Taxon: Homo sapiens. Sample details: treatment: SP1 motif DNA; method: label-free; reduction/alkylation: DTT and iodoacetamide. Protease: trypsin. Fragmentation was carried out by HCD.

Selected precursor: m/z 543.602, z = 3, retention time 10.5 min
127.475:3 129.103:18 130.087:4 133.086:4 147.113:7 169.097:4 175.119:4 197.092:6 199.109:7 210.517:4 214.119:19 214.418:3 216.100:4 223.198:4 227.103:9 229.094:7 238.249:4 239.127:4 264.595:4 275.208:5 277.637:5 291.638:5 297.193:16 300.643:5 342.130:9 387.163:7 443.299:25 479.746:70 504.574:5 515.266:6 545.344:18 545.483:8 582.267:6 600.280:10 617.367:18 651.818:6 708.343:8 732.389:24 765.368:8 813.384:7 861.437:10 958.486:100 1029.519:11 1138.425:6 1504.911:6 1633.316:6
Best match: VNNGNTAPEDSSPAKK
Chance of being right: 0.99
Alternative assignments: none
Bonds covered: 10 of 15
Protein: Poly [ADP-ribose] polymerase 2 (PARP2, Q9UGN5)
Neutral mass: 1627.784 Da
Order not fixed by the main ion series: N3-T6, P13-A14
Interpreted peaks: 147.113 = y1, 275.208 = y2, 443.299 = y4, 617.367 = y6, 732.389 = y7, 861.437 = y8, 958.486 = y9, 479.746 = y9 2+, 1029.519 = y10, 515.266 = y10 2+, 708.343 = y14 2+, 765.368 = y15 2+, 214.119 = b2, 600.280 = b6, 129.103 = y1-H2O, 130.087 = y1-NH3, 197.092 = b2-NH3, 582.267 = b6-H2O, 169.097 = internal AP, 199.109 = internal PE-CO, 216.100 = internal NT, 227.103 = internal PE, 229.094 = internal NN, 297.193 = internal PAK, 342.130 = internal PED, 387.163 = internal NGNT